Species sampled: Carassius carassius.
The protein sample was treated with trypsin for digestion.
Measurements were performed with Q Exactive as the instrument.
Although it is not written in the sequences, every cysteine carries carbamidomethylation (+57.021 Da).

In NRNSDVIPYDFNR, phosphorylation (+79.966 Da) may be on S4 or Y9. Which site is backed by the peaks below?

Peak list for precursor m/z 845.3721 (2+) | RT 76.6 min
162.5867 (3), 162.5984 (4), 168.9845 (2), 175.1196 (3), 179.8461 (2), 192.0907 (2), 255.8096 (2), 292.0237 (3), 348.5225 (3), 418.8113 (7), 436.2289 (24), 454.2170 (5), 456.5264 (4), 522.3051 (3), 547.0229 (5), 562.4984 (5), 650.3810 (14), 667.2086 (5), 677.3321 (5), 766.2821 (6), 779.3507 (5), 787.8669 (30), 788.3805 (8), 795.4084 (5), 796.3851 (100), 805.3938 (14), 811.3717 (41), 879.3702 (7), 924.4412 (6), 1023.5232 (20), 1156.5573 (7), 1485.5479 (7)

Site: S4. Peptide: NRNS(+79.97)DVIPYDFNR. The assignment to S4 agrees with y(6) at 811.3717, b(7) at 879.3702 and y(8) at 1023.5232, while the assignment to Y9 does not.

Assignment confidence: 0.99
Ions assigned:
* 175.1196 = y(1)
* 436.2289 = y(3)
* 454.2170 = b(4)-98
* 667.2086 = b(5)
* 766.2821 = b(6)
* 779.3507 = y(12)-18^2
* 796.3851 = precursor-98^2
* 811.3717 = y(6)
* 879.3702 = b(7)
* 924.4412 = y(7)
* 1023.5232 = y(8)